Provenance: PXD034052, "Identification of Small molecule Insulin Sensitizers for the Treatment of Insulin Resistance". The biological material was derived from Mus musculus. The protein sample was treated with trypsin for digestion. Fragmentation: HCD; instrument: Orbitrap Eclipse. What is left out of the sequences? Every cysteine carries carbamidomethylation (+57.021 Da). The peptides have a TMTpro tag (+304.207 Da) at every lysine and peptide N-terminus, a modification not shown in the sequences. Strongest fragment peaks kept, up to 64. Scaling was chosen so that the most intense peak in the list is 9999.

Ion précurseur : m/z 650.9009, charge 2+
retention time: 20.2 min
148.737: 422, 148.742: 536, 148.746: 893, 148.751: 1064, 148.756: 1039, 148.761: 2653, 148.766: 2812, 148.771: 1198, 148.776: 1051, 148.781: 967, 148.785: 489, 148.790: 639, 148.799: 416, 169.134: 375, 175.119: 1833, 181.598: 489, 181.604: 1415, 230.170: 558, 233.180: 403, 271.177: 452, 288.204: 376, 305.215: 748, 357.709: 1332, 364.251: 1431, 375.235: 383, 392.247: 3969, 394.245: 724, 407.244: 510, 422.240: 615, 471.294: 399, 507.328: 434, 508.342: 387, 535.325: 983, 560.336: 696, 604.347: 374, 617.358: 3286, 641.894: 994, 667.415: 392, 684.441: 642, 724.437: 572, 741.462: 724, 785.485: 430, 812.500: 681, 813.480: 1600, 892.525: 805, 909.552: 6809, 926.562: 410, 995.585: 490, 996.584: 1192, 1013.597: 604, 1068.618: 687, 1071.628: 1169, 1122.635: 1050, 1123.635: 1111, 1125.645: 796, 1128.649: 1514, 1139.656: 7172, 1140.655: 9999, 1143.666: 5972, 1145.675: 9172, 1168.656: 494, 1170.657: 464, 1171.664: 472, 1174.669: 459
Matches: {"SPAGPVLSIR": "99%"}
Molecular formula: C52[13C]7H102N14[15N]2O16
Calculated monoisotopic mass: 1299.7835 Da
Share of listed intensity explained: 33%
Bond coverage: 8 of 9
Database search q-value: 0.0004
Protein: Polyadenylate-binding protein (Pabpc4, Q6PHQ9)
Residues: 32-41
Precursor neutral mass: 1299.787 Da
Specificity: one end was not made by the enzyme
Residues the ladder does not order: P5-V6
Matched peaks:
y1	175.119
y2-NH3	271.177
y2	288.204
cleaved tag	305.215
a1	364.251
y3	375.235
b1	392.247
int PAGPV	422.240
b2-H2O	471.294
int PAGPVL	535.325
b3	560.336
b4	617.358
precursor-H2O^2	641.894
y6-NH3	667.415
y6	684.441
y7-NH3	724.437
y7	741.462
a6	785.485
y8	812.500
b6	813.480
y9-NH3	892.525
y9	909.552
b7	926.562
b8-H2O	995.585
b8	1013.597